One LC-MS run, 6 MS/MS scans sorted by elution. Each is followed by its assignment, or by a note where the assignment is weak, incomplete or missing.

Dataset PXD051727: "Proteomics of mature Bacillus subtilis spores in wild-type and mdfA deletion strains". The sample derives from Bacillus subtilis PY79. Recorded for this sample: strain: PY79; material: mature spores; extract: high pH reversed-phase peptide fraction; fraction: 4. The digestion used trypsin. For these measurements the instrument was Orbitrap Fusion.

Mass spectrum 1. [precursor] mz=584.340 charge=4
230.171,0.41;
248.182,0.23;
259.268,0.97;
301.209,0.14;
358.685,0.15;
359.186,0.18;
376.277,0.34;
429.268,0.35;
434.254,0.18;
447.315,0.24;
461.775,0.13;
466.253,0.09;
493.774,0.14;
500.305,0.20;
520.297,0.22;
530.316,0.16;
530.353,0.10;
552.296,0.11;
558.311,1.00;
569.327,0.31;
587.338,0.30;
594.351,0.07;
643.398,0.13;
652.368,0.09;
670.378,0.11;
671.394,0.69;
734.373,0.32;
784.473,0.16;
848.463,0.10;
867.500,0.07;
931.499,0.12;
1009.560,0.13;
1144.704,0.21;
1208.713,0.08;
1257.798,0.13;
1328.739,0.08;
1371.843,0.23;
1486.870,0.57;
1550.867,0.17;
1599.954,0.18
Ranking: {"[TMT6plex]-AQELINNLK[TMT6plex]EQM[Oxidation]AK[TMT6plex] with an M+1 precursor": 0.35, "[TMT6plex]-AQELINN[Deamidated]LK[TMT6plex]EQM[Oxidation]AK[TMT6plex]": 0.30, "[TMT6plex]-AQELIN[Deamidated]NLK[TMT6plex]EQM[Oxidation]AK[TMT6plex]": 0.20}
Protein: Ferredoxin--NADP reductase 2 (yumC, O05268)
Precursor neutral mass: 2333.331 Da (M+1 peak)
Fragment matches (top candidate):
230.171,0.41 "whole tag";
248.182,0.23 "unassigned";
259.268,0.97 "unassigned";
301.209,0.14 "b1";
358.685,0.15 "unassigned";
359.186,0.18 "unassigned";
376.277,0.34 "y1";
429.268,0.35 "b2";
434.254,0.18 "unassigned";
447.315,0.24 "y2";
461.775,0.13 "unassigned";
466.253,0.09 "unassigned";
493.774,0.14 "unassigned";
500.305,0.20 "unassigned";
520.297,0.22 "unassigned";
530.316,0.16 "a3";
530.353,0.10 "y3-CH4SO";
552.296,0.11 "unassigned";
558.311,1.00 "b3";
569.327,0.31 "unassigned";
587.338,0.30 "unassigned";
594.351,0.07 "y3";
643.398,0.13 "a4";
652.368,0.09 "unassigned";
670.378,0.11 "unassigned";
671.394,0.69 "b4";
734.373,0.32 "unassigned";
784.473,0.16 "b5";
848.463,0.10 "unassigned";
867.500,0.07 "unassigned";
931.499,0.12 "unassigned";
1009.560,0.13 "unassigned";
1144.704,0.21 "unassigned";
1208.713,0.08 "y6";
1257.798,0.13 "y7-CH4SO";
1328.739,0.08 "unassigned";
1371.843,0.23 "y8-CH4SO";
1486.870,0.57 "unassigned";
1550.867,0.17 "unassigned";
1599.954,0.18 "unassigned"

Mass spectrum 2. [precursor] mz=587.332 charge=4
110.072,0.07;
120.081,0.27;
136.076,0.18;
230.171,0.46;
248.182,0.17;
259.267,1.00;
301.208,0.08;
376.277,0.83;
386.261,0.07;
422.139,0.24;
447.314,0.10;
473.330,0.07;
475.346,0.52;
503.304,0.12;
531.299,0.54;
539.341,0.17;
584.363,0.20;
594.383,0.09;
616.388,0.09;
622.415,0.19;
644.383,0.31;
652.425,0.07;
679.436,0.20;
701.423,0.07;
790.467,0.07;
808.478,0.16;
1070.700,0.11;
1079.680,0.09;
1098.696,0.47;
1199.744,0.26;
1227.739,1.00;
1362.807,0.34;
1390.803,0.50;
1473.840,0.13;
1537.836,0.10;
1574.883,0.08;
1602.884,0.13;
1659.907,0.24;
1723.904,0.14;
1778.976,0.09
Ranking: {"[TMT6plex]-ATELPK[TMT6plex]EYM[Oxidation]EGFVK[TMT6plex] with an M+1 precursor": 0.99}
Modifications: a TMT 6/10/11-plex tag on the N-terminus, a TMT 6/10/11-plex tag on K6, oxidation on M9 and a TMT 6/10/11-plex tag on K14
Theoretical neutral mass: 2344.2957 Da
Protein: Leucine--tRNA ligase (leuS, P36430)
Precursor neutral mass: 2345.299 Da (M+1 peak)
Fragment matches:
110.072,0.07 "unassigned";
120.081,0.27 "immonium F";
136.076,0.18 "immonium Y";
230.171,0.46 "whole tag";
248.182,0.17 "unassigned";
259.267,1.00 "unassigned";
301.208,0.08 "b1";
376.277,0.83 "y1";
386.261,0.07 "unassigned";
422.139,0.24 "unassigned";
447.314,0.10 "unassigned";
473.330,0.07 "unassigned";
475.346,0.52 "y2";
503.304,0.12 "a3";
531.299,0.54 "b3";
539.341,0.17 "unassigned";
584.363,0.20 "internal PK[TMT6plex]E";
594.383,0.09 "unassigned";
616.388,0.09 "a4";
622.415,0.19 "y3";
644.383,0.31 "b4";
652.425,0.07 "unassigned";
679.436,0.20 "y4";
701.423,0.07 "unassigned";
790.467,0.07 "y5-H2O";
808.478,0.16 "y5";
1070.700,0.11 "a6";
1079.680,0.09 "unassigned";
1098.696,0.47 "b6";
1199.744,0.26 "a7";
1227.739,1.00 "b7";
1362.807,0.34 "a8";
1390.803,0.50 "b8";
1473.840,0.13 "b9-CH4SO";
1537.836,0.10 "b9";
1574.883,0.08 "unassigned";
1602.884,0.13 "b10-CH4SO";
1659.907,0.24 "b11-CH4SO";
1723.904,0.14 "b11";
1778.976,0.09 "unassigned"

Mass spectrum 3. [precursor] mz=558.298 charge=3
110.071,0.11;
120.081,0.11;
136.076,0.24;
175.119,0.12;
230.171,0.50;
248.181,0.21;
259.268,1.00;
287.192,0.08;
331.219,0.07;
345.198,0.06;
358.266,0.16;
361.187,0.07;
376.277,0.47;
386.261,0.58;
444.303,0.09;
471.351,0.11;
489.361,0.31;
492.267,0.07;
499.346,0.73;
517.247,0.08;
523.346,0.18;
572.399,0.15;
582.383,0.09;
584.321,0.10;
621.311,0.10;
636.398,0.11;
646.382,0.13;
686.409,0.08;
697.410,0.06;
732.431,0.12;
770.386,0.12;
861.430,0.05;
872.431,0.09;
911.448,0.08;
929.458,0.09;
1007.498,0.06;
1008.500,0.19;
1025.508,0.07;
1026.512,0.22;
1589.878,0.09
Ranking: {"[TMT6plex]-GVIM[Oxidation]PGTGEVYFR with an M+2 precursor": 0.99}
Modifications: a TMT 6/10/11-plex tag on the N-terminus and oxidation on M4
Theoretical neutral mass: 1669.8701 Da
Protein: Oligopeptide-binding protein OppA (oppA, P24141)
Precursor neutral mass: 1671.872 Da (M+2 peak)
Fragment matches:
110.071,0.11 "unassigned";
120.081,0.11 "immonium F";
136.076,0.24 "immonium Y";
175.119,0.12 "y1";
230.171,0.50 "whole tag";
248.181,0.21 "unassigned";
259.268,1.00 "unassigned";
287.192,0.08 "b1";
331.219,0.07 "unassigned";
345.198,0.06 "unassigned";
358.266,0.16 "a2";
361.187,0.07 "unassigned";
376.277,0.47 "unassigned";
386.261,0.58 "b2";
444.303,0.09 "unassigned";
471.351,0.11 "a3";
489.361,0.31 "unassigned";
492.267,0.07 "unassigned";
499.346,0.73 "b3";
517.247,0.08 "unassigned";
523.346,0.18 "unassigned";
572.399,0.15 "unassigned";
582.383,0.09 "b4-CH4SO";
584.321,0.10 "y4";
621.311,0.10 "unassigned";
636.398,0.11 "unassigned";
646.382,0.13 "b4";
686.409,0.08 "unassigned";
697.410,0.06 "unassigned";
732.431,0.12 "unassigned";
770.386,0.12 "y6";
861.430,0.05 "unassigned";
872.431,0.09 "unassigned";
911.448,0.08 "unassigned";
929.458,0.09 "unassigned";
1007.498,0.06 "y9-H2O";
1008.500,0.19 "y9-H2O isotope";
1025.508,0.07 "y9";
1026.512,0.22 "y9 isotope";
1589.878,0.09 "unassigned"

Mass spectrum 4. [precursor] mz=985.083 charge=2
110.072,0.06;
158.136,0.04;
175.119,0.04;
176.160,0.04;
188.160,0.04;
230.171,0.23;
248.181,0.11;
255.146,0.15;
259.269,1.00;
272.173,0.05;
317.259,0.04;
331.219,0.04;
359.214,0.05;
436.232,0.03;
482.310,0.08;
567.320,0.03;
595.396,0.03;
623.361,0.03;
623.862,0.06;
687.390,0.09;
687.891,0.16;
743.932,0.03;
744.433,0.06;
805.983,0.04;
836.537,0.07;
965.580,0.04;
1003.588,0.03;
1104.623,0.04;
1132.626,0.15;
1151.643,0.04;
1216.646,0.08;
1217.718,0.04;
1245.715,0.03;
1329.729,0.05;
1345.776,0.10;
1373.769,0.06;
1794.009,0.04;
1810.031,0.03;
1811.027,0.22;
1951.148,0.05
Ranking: {"[TMT6plex]-ETK[TMT6plex]GEELQLPLPR with an M+1 precursor": 0.99}
Modifications: a TMT 6/10/11-plex tag on the N-terminus and a TMT 6/10/11-plex tag on K3
Theoretical neutral mass: 1967.1457 Da
Protein: Aspartate--tRNA(Asp/Asn) ligase (aspS, O32038)
Precursor neutral mass: 1968.151 Da (M+1 peak)
Fragment matches:
110.072,0.06 "unassigned";
158.136,0.04 "unassigned";
175.119,0.04 "y1";
176.160,0.04 "unassigned";
188.160,0.04 "unassigned";
230.171,0.23 "whole tag";
248.181,0.11 "unassigned";
255.146,0.15 "y2-NH3";
259.269,1.00 "unassigned";
272.173,0.05 "y2";
317.259,0.04 "unassigned";
331.219,0.04 "a1";
359.214,0.05 "b1";
436.232,0.03 "unassigned";
482.310,0.08 "y4";
567.320,0.03 "y10-H2O(2+)";
595.396,0.03 "y5";
623.361,0.03 "b7(2+)";
623.862,0.06 "b7(2+) isotope";
687.390,0.09 "b8(2+)";
687.891,0.16 "b8(2+) isotope";
743.932,0.03 "b9(2+)";
744.433,0.06 "b9(2+) isotope";
805.983,0.04 "unassigned";
836.537,0.07 "y7";
965.580,0.04 "y8";
1003.588,0.03 "b5";
1104.623,0.04 "unassigned";
1132.626,0.15 "b6";
1151.643,0.04 "y10";
1216.646,0.08 "unassigned";
1217.718,0.04 "a7";
1245.715,0.03 "b7";
1329.729,0.05 "unassigned";
1345.776,0.10 "a8";
1373.769,0.06 "b8";
1794.009,0.04 "unassigned";
1810.031,0.03 "unassigned";
1811.027,0.22 "unassigned";
1951.148,0.05 "unassigned"

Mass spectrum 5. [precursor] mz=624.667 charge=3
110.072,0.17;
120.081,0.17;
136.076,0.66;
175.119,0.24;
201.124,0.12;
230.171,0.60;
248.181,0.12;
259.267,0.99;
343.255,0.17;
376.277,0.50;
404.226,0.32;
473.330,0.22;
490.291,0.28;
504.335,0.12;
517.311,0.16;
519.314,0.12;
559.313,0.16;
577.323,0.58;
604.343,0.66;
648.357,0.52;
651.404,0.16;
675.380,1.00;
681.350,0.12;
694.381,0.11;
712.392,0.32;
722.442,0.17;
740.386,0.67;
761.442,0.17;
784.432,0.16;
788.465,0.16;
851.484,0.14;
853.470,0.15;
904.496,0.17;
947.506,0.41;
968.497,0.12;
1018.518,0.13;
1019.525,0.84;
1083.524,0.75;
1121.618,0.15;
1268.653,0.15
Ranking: {"[TMT6plex]-LM[Oxidation]SYIDDIASISAAR with an M+1 precursor": 0.99}
Modifications: a TMT 6/10/11-plex tag on the N-terminus and oxidation on M2
Theoretical neutral mass: 1869.9709 Da
Protein: Uncharacterized acyl-CoA thioester hydrolase YkhA (ykhA, P49851)
Precursor neutral mass: 1870.979 Da (M+1 peak)
Fragment matches:
110.072,0.17 "unassigned";
120.081,0.17 "unassigned";
136.076,0.66 "immonium Y";
175.119,0.24 "y1";
201.124,0.12 "internal SI";
230.171,0.60 "whole tag";
248.181,0.12 "unassigned";
259.267,0.99 "unassigned";
343.255,0.17 "b1";
376.277,0.50 "unassigned";
404.226,0.32 "y4";
473.330,0.22 "unassigned";
490.291,0.28 "b2";
504.335,0.12 "unassigned";
517.311,0.16 "y5";
519.314,0.12 "unassigned";
559.313,0.16 "b3-H2O";
577.323,0.58 "b3";
604.343,0.66 "y6";
648.357,0.52 "unassigned";
651.404,0.16 "unassigned";
675.380,1.00 "y7";
681.350,0.12 "unassigned";
694.381,0.11 "unassigned";
712.392,0.32 "a4";
722.442,0.17 "unassigned";
740.386,0.67 "b4";
761.442,0.17 "unassigned";
784.432,0.16 "unassigned";
788.465,0.16 "y8";
851.484,0.14 "unassigned";
853.470,0.15 "b5";
904.496,0.17 "b6-CH4SO";
947.506,0.41 "unassigned";
968.497,0.12 "b6";
1018.518,0.13 "y10";
1019.525,0.84 "b7-CH4SO";
1083.524,0.75 "b7";
1121.618,0.15 "unassigned";
1268.653,0.15 "unassigned"

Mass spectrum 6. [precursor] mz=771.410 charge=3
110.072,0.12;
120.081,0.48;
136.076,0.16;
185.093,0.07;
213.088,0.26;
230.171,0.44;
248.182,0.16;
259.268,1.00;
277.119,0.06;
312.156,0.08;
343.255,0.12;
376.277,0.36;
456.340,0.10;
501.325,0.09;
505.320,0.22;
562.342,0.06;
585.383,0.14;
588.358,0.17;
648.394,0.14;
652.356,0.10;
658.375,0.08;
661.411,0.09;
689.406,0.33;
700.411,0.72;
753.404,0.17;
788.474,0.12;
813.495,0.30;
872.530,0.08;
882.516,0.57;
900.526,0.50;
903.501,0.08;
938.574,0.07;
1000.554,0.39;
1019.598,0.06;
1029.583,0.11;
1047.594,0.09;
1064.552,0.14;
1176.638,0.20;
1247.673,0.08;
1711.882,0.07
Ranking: {"[TMT6plex]-LLEDLSFEAPDVTM[Oxidation]EK[TMT6plex] with an M+1 precursor": 0.99}
Modifications: a TMT 6/10/11-plex tag on the N-terminus, oxidation on M14 and a TMT 6/10/11-plex tag on K16
Theoretical neutral mass: 2310.2071 Da
Protein: ATP-dependent protease ATPase subunit ClpY (clpY, P39778)
Precursor neutral mass: 2311.208 Da (M+1 peak)
Fragment matches:
110.072,0.12 "unassigned";
120.081,0.48 "immonium F";
136.076,0.16 "unassigned";
185.093,0.07 "internal PD-CO";
213.088,0.26 "internal PD";
230.171,0.44 "whole tag";
248.182,0.16 "unassigned";
259.268,1.00 "unassigned";
277.119,0.06 "internal FE";
312.156,0.08 "internal PDV";
343.255,0.12 "b1";
376.277,0.36 "y1";
456.340,0.10 "b2";
501.325,0.09 "unassigned";
505.320,0.22 "y2";
562.342,0.06 "unassigned";
585.383,0.14 "b3";
588.358,0.17 "y3-CH4SO";
648.394,0.14 "unassigned";
652.356,0.10 "y3";
658.375,0.08 "unassigned";
661.411,0.09 "unassigned";
689.406,0.33 "y4-CH4SO";
700.411,0.72 "b4";
753.404,0.17 "y4";
788.474,0.12 "y5-CH4SO";
813.495,0.30 "b5";
872.530,0.08 "a6";
882.516,0.57 "b6-H2O";
900.526,0.50 "b6";
903.501,0.08 "y6-CH4SO";
938.574,0.07 "unassigned";
1000.554,0.39 "y7-CH4SO";
1019.598,0.06 "a7";
1029.583,0.11 "b7-H2O";
1047.594,0.09 "b7";
1064.552,0.14 "y7";
1176.638,0.20 "b8";
1247.673,0.08 "b9";
1711.882,0.07 "unassigned"